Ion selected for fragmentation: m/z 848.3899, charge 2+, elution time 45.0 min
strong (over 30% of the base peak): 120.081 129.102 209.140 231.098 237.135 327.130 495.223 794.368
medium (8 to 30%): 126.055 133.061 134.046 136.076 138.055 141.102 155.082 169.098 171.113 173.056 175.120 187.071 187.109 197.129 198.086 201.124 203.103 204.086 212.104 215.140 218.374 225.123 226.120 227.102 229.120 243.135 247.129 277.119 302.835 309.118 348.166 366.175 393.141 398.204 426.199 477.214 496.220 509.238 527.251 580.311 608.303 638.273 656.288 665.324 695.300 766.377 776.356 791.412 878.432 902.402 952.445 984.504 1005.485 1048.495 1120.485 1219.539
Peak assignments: 794.368 = b7; 327.130 = PGGD internal; 237.135 = b2; 495.223 = b4; 209.140 = a2; 247.129 = y2; 608.303 = b5; 1120.485 = b11; 426.199 = PGGDV internal; 665.324 = b6; 366.175 = b3; 229.120 = y2-H2O; 580.311 = a5; 1219.539 = b12; 212.104 = PGG internal; 902.402 = y9; 348.166 = b3-H2O; 134.046 = y1; 766.377 = a7; 477.214 = y4; 776.356 = b7-H2O
Interpretation: HVEEIGEPGGDVTELD
Assignment confidence: 99%
PTMs: none; Chemical formula: C71H110N18O30; Theoretical neutral mass: 1694.7635 Da; Mass error: +1.0 ppm; Cleavages seen: 10 of 15; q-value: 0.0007; Neutral mass: 1694.765 Da; Residues whose order the peaks leave open: H1-V2, P8-D11, T13-E14

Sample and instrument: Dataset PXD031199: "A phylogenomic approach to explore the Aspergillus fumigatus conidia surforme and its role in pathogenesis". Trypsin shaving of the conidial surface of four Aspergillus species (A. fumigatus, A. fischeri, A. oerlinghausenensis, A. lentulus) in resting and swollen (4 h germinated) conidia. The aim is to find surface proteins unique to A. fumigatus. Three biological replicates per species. Experimental condition: material: conidial surface peptides (trypsin shaving); medium: potato dextrose agar. Protease for the digest: trypsin. Source instrument: Q Exactive HF.